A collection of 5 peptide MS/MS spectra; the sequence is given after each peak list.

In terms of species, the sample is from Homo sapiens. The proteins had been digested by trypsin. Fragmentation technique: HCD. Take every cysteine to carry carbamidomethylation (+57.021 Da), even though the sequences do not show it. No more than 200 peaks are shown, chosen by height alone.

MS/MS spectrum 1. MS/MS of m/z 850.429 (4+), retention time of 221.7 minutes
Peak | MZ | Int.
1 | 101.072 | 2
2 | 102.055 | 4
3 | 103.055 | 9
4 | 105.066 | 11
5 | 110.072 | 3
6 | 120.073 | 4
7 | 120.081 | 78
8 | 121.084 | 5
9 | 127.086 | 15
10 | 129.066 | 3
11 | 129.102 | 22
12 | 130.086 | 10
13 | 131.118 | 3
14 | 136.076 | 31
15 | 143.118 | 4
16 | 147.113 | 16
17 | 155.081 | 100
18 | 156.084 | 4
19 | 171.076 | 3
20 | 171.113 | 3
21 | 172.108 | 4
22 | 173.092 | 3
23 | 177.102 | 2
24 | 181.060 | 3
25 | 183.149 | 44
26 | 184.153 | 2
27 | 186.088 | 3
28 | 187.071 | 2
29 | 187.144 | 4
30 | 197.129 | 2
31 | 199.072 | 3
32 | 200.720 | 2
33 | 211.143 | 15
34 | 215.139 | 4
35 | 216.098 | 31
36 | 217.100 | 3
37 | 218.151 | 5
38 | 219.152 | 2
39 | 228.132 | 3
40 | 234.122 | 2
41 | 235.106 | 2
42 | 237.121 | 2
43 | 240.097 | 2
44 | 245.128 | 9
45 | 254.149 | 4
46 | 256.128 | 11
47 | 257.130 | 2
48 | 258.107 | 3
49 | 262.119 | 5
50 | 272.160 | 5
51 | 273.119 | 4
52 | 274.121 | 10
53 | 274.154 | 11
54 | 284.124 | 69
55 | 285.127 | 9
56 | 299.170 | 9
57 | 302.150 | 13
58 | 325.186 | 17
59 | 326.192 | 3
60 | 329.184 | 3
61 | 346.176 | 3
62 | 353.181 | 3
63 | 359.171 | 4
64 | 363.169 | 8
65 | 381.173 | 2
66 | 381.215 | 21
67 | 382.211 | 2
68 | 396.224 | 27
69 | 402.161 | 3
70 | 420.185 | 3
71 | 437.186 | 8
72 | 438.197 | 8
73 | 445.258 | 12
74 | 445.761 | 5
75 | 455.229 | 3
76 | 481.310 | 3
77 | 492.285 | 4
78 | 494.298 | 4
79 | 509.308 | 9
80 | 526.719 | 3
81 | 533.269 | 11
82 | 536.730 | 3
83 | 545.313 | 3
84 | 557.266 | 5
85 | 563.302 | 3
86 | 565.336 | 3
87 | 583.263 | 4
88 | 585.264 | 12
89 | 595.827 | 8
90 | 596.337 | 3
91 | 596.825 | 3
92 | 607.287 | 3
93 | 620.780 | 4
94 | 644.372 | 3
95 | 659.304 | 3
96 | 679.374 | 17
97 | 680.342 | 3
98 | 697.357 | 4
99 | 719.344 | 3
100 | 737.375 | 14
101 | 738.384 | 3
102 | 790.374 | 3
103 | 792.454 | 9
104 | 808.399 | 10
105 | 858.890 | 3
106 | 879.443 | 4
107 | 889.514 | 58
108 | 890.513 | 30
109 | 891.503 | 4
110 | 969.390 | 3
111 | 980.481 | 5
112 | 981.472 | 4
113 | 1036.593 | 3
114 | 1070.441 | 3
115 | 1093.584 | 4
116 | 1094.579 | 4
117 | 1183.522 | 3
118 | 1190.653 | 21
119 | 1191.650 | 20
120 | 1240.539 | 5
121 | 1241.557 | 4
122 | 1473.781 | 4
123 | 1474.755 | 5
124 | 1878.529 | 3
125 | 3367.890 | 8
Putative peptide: SQGEKEM(+15.99)YTLGITNFPIPGEPGFPLNAIYAK (99%)
Formula: C156H236N36O47S; Matched intensity: 61%; Backbone bonds with an ion: 20 of 30
Explained peaks: [(101.07, "imm. Q"), (102.06, "imm. E"), (120.08, "imm. F"), (121.08, "imm. F M+1"), (129.10, "y1-H2O"), (130.09, "y1-NH3"), (136.08, "imm. Y"), (147.11, "y1"), (199.07, "b2-NH3"), (216.10, "b2"), (217.10, "b2 M+1"), (218.15, "y2"), (245.13, "a3"), (254.15, "int(TLG-H2O)"), (272.16, "int(TLG)"), (273.12, "b3"), (284.12, "int(PGE)"), (285.13, "int(PGE) M+1"), (299.17, "int(LNA)"), (302.15, "int(PGF)"), (325.19, "int(PLN)"), (326.19, "int(PLN) M+1"), (359.17, "int(NFP)"), (381.17, "int(PGEP)"), (381.22, "y3"), (396.22, "int(PLNA)"), (402.16, "b4"), (438.20, "int(PGEPG)"), (445.26, "y8(2+)"), (445.76, "y8(2+) M+1"), (494.30, "y4"), (509.31, "int(PLNAI)"), (526.72, "b9-H2O(2+)"), (565.34, "y5"), (583.26, "b10-H2O(2+)"), (585.26, "int(PGEPGF)"), (595.83, "y11(2+)"), (620.78, "b11(2+)"), (659.30, "b6"), (679.37, "y6"), (680.34, "y13-NH3(2+)"), (719.34, "b13-NH3(2+)"), (737.38, "y14(2+)"), (792.45, "y7"), (889.51, "y8"), (890.51, "y8 M+1"), (969.39, "b8"), (1036.59, "y9"), (1070.44, "b9"), (1093.58, "y10"), (1094.58, "y10 M+1"), (1183.52, "b10"), (1190.65, "y11"), (1191.65, "y11 M+1"), (1240.54, "b11"), (1473.78, "y14")]

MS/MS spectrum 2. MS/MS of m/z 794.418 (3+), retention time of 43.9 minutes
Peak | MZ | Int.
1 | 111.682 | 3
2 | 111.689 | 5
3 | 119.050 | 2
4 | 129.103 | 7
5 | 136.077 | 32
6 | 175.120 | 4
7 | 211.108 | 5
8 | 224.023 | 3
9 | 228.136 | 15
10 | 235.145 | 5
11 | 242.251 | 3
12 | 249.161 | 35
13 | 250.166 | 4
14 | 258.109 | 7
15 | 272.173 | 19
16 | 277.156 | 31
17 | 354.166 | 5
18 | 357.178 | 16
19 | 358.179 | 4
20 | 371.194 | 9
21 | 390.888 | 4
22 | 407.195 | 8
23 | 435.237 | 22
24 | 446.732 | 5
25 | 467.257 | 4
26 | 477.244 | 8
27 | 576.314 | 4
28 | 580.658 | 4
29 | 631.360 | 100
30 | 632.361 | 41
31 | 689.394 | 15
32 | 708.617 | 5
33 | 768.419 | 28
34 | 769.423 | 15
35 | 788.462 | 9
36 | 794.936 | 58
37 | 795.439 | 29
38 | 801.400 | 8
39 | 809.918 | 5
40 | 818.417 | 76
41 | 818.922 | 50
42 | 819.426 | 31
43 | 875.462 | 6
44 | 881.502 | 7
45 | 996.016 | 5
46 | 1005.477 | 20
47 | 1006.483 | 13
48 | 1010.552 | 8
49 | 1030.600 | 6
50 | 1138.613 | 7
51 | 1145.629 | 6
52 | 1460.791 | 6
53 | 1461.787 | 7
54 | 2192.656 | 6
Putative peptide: LYVQELPGSQQQELHPVYPR (99%)
Formula: C108H165N29O32; Matched intensity: 68%; Backbone bonds with an ion: 10 of 19
Explained peaks: [(136.08, "imm. Y"), (175.12, "y1"), (228.14, "int(VQ)"), (249.16, "a2"), (250.17, "a2 M+1"), (258.11, "int(QE)"), (272.17, "y2"), (277.16, "b2"), (357.18, "int(VQE)"), (358.18, "int(VQE) M+1"), (371.19, "int(QEL)"), (435.24, "y3"), (477.24, "int(ELHP)"), (631.36, "y5"), (632.36, "y5 M+1"), (768.42, "y6"), (769.42, "y6 M+1"), (818.42, "y14(2+)"), (818.92, "y14(2+) M+1"), (819.43, "y14(2+) M+2"), (881.50, "y7"), (1010.55, "y8"), (1138.61, "y9")]

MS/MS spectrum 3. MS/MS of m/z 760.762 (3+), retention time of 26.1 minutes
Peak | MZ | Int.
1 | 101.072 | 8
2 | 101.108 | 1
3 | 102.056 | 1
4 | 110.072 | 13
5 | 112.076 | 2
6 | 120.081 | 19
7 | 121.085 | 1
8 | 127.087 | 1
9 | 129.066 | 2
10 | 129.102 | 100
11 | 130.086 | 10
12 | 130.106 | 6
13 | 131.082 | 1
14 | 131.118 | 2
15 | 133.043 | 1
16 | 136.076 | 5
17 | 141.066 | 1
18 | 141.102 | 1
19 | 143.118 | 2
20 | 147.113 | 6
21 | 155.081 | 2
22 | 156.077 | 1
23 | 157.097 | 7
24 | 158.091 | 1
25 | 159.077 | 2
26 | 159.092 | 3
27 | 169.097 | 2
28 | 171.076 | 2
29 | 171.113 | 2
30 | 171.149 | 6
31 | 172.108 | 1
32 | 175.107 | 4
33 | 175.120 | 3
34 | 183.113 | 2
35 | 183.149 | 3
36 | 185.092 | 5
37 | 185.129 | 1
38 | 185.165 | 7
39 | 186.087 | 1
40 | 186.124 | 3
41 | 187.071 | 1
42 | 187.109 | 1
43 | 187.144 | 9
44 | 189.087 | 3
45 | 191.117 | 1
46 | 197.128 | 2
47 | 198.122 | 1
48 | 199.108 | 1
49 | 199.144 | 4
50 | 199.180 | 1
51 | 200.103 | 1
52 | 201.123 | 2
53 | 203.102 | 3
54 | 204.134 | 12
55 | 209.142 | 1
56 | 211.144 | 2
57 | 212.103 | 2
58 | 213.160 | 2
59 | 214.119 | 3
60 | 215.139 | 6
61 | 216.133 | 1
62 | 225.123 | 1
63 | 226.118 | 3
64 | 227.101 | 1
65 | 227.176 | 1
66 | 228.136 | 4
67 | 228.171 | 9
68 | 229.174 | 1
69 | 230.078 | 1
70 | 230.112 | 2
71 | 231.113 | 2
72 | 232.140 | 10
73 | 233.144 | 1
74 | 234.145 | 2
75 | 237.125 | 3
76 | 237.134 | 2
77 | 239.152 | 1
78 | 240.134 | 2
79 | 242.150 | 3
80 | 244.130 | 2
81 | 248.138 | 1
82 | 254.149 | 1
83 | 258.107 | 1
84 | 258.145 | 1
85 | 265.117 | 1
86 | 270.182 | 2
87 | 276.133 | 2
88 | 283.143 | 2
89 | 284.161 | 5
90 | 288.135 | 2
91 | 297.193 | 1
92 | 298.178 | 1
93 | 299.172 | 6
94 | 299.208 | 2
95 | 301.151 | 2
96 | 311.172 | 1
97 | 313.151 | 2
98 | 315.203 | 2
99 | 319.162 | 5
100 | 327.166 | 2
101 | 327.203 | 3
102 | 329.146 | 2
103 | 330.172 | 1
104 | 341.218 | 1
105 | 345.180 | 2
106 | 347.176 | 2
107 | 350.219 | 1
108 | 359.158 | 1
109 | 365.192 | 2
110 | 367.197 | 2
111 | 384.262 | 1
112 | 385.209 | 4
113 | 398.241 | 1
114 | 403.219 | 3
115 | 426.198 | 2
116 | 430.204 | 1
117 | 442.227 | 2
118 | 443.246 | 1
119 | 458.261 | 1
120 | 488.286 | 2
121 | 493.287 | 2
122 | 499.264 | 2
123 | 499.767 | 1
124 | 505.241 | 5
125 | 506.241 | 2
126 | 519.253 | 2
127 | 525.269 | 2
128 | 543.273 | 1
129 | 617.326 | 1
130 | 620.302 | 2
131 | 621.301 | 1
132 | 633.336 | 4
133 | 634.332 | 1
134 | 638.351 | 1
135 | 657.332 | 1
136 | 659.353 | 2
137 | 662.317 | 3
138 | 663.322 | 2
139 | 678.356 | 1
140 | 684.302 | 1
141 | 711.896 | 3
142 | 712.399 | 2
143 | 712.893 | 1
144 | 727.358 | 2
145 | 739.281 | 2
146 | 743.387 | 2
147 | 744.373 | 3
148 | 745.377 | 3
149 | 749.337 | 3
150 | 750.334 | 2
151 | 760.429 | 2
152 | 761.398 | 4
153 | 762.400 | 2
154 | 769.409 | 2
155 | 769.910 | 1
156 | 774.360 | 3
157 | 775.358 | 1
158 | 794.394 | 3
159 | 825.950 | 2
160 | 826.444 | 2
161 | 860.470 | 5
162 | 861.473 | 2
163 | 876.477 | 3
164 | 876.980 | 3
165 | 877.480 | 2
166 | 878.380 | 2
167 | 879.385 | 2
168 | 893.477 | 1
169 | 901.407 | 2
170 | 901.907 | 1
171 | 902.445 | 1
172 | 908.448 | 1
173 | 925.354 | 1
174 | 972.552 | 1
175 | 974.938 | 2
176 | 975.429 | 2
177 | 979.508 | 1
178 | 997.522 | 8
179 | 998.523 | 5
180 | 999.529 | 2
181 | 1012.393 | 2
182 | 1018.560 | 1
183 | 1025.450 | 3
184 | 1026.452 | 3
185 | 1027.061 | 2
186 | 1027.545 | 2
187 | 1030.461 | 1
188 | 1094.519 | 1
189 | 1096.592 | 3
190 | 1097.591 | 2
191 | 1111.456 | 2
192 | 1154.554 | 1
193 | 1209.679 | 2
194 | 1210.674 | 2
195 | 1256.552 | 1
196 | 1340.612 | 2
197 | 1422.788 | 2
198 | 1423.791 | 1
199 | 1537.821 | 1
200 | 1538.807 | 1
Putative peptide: VKSTITLDGGVLVHVQKWDGK (99%)
Formula: C103H170N28O30; Matched intensity: 48%; Backbone bonds with an ion: 16 of 20
Explained peaks: [(101.07, "imm. Q"), (101.11, "imm. K"), (110.07, "imm. H"), (129.10, "y1-H2O"), (130.09, "y1-NH3"), (130.11, "y1-H2O M+1"), (147.11, "y1"), (159.09, "imm. W"), (186.12, "y2-H2O"), (187.11, "y2-NH3"), (204.13, "y2"), (211.14, "b2-NH3"), (214.12, "int(GGV)"), (228.17, "b2"), (229.17, "b2 M+1"), (230.08, "int(DGG)"), (270.18, "int(GVL)"), (297.19, "b3-H2O"), (298.18, "b3-NH3"), (301.15, "y3-H2O"), (315.20, "b3"), (319.16, "y3"), (327.20, "int(GGVL)"), (329.15, "int(DGGV)"), (350.22, "int(LVH)"), (365.19, "int(HVQ)"), (398.24, "b4-H2O"), (403.22, "int(STIT)"), (458.26, "b9(2+)"), (493.29, "int(HVQK)"), (499.26, "y8(2+)"), (499.77, "y8(2+) M+1"), (505.24, "y4"), (506.24, "y4 M+1"), (633.34, "y5"), (711.90, "y13(2+)"), (712.40, "y13(2+) M+1"), (743.39, "y6-H2O"), (744.37, "y6-NH3"), (769.41, "y14(2+)"), (769.91, "y14(2+) M+1"), (825.95, "y15(2+)"), (826.44, "y15(2+) M+1"), (860.47, "y7"), (861.47, "y7 M+1"), (876.48, "y16(2+)"), (876.98, "y16(2+) M+1"), (877.48, "y16(2+) M+2"), (979.51, "y8-H2O"), (997.52, "y8"), (998.52, "y8 M+1"), (999.53, "y8 M+2"), (1027.06, "y19(2+)"), (1096.59, "y9"), (1097.59, "y9 M+1"), (1209.68, "y10"), (1210.67, "y10 M+1"), (1422.79, "y13"), (1423.79, "y13 M+1"), (1537.82, "y14")]

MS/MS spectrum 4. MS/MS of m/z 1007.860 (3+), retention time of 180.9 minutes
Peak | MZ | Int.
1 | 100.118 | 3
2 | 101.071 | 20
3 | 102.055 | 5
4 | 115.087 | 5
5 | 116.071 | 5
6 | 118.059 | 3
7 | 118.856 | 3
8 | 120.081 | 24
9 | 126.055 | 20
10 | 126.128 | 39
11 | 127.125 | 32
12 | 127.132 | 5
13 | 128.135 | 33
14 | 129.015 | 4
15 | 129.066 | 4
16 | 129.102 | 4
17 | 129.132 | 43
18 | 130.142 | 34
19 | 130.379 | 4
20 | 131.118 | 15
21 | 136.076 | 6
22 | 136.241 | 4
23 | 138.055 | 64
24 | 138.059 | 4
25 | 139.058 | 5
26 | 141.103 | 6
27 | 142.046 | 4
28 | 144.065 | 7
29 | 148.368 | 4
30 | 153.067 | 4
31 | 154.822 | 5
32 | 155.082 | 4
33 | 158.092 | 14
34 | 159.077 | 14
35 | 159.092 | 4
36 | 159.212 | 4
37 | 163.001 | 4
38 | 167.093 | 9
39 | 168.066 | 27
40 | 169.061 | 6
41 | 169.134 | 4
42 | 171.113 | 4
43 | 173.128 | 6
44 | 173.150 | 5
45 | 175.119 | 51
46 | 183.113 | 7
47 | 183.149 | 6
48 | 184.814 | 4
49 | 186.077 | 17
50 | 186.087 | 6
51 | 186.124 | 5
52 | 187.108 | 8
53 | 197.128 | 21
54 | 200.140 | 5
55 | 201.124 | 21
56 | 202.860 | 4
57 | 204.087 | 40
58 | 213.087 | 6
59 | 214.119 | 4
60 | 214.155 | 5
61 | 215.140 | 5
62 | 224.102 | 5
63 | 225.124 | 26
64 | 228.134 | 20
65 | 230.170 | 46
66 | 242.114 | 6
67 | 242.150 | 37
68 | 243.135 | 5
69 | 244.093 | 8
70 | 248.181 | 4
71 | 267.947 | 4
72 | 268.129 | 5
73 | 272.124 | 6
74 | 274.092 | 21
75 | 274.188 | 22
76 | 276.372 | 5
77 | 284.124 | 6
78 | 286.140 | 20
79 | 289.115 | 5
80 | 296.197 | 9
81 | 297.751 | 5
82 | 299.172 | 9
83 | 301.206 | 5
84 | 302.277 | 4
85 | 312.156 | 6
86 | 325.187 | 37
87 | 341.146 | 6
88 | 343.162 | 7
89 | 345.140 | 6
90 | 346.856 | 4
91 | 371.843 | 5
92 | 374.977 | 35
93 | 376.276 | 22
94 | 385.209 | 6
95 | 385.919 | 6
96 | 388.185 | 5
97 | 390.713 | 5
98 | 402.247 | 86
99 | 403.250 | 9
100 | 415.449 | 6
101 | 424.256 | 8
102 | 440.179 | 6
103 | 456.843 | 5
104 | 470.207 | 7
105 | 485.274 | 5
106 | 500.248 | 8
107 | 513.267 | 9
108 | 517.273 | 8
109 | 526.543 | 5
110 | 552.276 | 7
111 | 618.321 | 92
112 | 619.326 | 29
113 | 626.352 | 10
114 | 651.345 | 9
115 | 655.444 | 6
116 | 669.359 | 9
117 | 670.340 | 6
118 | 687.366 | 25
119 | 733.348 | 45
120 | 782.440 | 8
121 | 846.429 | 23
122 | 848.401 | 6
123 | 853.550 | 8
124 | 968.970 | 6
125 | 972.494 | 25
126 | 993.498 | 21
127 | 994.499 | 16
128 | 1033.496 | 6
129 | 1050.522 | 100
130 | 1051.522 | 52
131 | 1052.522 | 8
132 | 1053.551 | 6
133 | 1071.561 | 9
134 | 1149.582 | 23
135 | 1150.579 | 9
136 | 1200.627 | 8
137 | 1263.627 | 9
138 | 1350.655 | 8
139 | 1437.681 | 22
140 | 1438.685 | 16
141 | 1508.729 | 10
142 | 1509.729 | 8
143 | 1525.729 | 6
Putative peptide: LQGTTSVLGDVQLTVASSNVGFIDTDQVR as its M+1 isotope (90%)
Formula: C129H214N36O47; Matched intensity: 55%; Backbone bonds with an ion: 19 of 28
Explained peaks: [(101.07, "imm. Q"), (120.08, "imm. F"), (158.09, "y1-NH3"), (159.08, "int(GT)"), (171.11, "int(LG)"), (173.13, "int(TV-CO)"), (175.12, "y1"), (183.11, "int(TV-H2O)"), (186.09, "int(QG)"), (186.12, "int(NV-CO)"), (187.11, "int(SV)"), (197.13, "int(LT-H2O)"), (200.14, "int(VQ-CO)"), (201.12, "int(TV)"), (214.12, "int(NV)"), (214.16, "a2"), (215.14, "int(LT)"), (225.12, "b2-NH3"), (228.13, "int(VQ)"), (242.15, "b2"), (244.09, "int(DQ)"), (272.12, "int(GDV)"), (274.19, "y2"), (286.14, "int(LGD)"), (289.12, "int(SSN)"), (299.17, "b3"), (343.16, "int(DVQ)"), (345.14, "int(TDQ)"), (385.21, "int(VLGD)"), (388.19, "int(QGTT)"), (402.25, "y3"), (403.25, "y3 M+1"), (500.25, "y4-NH3"), (517.27, "y4"), (618.32, "y5"), (619.33, "y5 M+1"), (669.36, "b7-H2O"), (670.34, "b7-NH3"), (687.37, "b7"), (733.35, "y6"), (782.44, "b8-H2O"), (846.43, "y7"), (972.49, "b10"), (993.50, "y8"), (994.50, "y8 M+1"), (1033.50, "y9-NH3"), (1050.52, "y9"), (1051.52, "y9 M+1"), (1052.52, "y9 M+2"), (1053.55, "b11-H2O"), (1071.56, "b11"), (1149.58, "y10"), (1150.58, "y10 M+1"), (1263.63, "y11"), (1350.66, "y12"), (1437.68, "y13"), (1438.69, "y13 M+1"), (1508.73, "y14"), (1509.73, "y14 M+1")]

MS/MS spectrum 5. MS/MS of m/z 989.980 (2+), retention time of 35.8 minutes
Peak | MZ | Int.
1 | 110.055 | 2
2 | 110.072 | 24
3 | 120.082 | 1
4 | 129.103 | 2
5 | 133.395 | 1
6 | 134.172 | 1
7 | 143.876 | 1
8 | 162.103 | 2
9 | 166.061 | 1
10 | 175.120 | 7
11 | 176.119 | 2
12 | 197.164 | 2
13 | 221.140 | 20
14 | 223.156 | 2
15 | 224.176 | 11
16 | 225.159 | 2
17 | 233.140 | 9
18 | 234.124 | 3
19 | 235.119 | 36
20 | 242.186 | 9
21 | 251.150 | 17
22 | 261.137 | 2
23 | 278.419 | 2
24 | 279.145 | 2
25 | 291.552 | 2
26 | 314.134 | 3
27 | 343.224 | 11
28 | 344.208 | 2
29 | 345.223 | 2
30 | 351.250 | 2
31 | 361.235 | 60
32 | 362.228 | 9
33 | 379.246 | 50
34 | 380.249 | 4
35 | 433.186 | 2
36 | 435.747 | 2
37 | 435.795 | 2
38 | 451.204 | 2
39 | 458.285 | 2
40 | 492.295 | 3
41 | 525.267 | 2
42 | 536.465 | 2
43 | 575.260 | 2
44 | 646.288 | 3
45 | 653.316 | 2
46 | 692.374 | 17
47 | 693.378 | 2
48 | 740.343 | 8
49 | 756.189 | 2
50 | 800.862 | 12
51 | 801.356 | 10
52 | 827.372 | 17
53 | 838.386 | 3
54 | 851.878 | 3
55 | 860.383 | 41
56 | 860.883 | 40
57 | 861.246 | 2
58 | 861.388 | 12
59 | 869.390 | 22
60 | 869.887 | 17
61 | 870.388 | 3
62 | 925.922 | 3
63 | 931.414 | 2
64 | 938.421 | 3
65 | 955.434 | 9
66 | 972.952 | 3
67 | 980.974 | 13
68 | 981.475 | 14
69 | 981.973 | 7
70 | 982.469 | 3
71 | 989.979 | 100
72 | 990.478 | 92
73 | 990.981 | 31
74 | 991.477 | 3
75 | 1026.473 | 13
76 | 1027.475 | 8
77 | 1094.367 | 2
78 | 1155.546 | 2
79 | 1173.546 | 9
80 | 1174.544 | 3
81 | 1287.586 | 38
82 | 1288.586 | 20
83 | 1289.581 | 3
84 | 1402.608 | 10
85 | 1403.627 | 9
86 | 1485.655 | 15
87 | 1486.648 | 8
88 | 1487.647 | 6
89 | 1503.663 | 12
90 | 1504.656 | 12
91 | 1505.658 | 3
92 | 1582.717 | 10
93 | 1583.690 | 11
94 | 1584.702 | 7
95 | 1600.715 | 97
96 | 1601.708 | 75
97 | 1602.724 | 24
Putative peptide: KLHPTDNFAQ(+0.98)SSCFGLR (99%)
Formula: C86H131N25O27S; Matched intensity: 87%; Backbone bonds with an ion: 12 of 16
Explained peaks: [(110.07, "imm. H"), (120.08, "imm. F"), (175.12, "y1"), (223.16, "int(LH-CO)"), (224.18, "b2-H2O"), (225.16, "b2-NH3"), (235.12, "int(HP)"), (242.19, "b2"), (251.15, "int(LH)"), (314.13, "int(PTD)"), (345.22, "y3"), (351.25, "a3"), (361.24, "b3-H2O"), (379.25, "b3"), (380.25, "b3 M+1"), (458.29, "b4-H2O"), (492.30, "y4"), (646.29, "int(PTDNFA)"), (692.37, "b6"), (693.38, "b6 M+1"), (800.86, "y14(2+)"), (860.38, "y15-H2O(2+)"), (860.88, "y15-H2O(2+) M+1"), (861.39, "y15-H2O(2+) M+2"), (869.39, "y15(2+)"), (869.89, "y15(2+) M+1"), (870.39, "y15(2+) M+2"), (925.92, "y16(2+)"), (955.43, "y8"), (980.97, "parent-H2O(2+)"), (981.48, "parent-H2O(2+) M+1"), (981.97, "parent-H2O(2+) M+2"), (982.47, "parent-H2O(2+) M+3"), (989.98, "parent(2+)"), (990.48, "parent(2+) M+1"), (990.98, "parent(2+) M+2"), (991.48, "parent(2+) M+3"), (1026.47, "y9"), (1027.48, "y9 M+1"), (1173.55, "y10"), (1174.54, "y10 M+1"), (1287.59, "y11"), (1288.59, "y11 M+1"), (1289.58, "y11 M+2"), (1402.61, "y12"), (1485.66, "y13-H2O"), (1486.65, "y13-H2O M+1"), (1487.65, "y13-H2O M+2"), (1503.66, "y13"), (1504.66, "y13 M+1"), (1505.66, "y13 M+2"), (1582.72, "y14-H2O"), (1583.69, "y14-NH3"), (1584.70, "y14-NH3 M+1"), (1600.72, "y14"), (1601.71, "y14 M+1"), (1602.72, "y14 M+2")]